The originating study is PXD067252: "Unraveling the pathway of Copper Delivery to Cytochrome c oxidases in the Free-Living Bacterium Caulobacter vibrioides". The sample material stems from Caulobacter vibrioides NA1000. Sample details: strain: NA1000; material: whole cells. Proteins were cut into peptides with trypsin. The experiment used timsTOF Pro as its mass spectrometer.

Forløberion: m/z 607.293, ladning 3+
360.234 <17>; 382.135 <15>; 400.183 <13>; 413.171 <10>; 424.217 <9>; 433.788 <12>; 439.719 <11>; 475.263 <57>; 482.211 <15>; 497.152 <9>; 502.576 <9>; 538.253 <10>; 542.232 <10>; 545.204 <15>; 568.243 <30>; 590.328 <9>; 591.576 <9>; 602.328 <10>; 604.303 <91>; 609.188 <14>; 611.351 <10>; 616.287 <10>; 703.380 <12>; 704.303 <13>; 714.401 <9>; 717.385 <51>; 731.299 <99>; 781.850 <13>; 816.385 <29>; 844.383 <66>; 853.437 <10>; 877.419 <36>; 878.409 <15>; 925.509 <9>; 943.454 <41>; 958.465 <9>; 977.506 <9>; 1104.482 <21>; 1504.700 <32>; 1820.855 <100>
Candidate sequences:
1) SVQ[Deamidated]HDYIVC[Carbamidomethyl]LEDGKR [0.90]
Modified residues: deamidation on Q3 and carbamidomethylation on C9; Chemical formula: C77H122N22O27S; Calculated monoisotopic mass: 1818.8570 Da; Share of listed intensity explained: 59%; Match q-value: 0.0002; Source protein: ROS/MUCR transcriptional regulator (CCNA_01418, A0A0H3C7B0); Position in protein: 77-91; Species: Caulobacter vibrioides; Measured neutral mass: 1818.857 Da; Order taken from the database: S1-Q3, H4-D5, G13-R15
Fragment assignments: [(360.234, "y3"), (382.135, "int. Q[Deamidated]HD"), (475.263, "y4"), (568.243, "b5"), (604.303, "y5"), (717.385, "y6"), (731.299, "b6"), (816.385, "a7"), (844.383, "b7"), (877.419, "y7"), (943.454, "b8"), (958.465, "y8-H2O"), (1504.700, "y12")]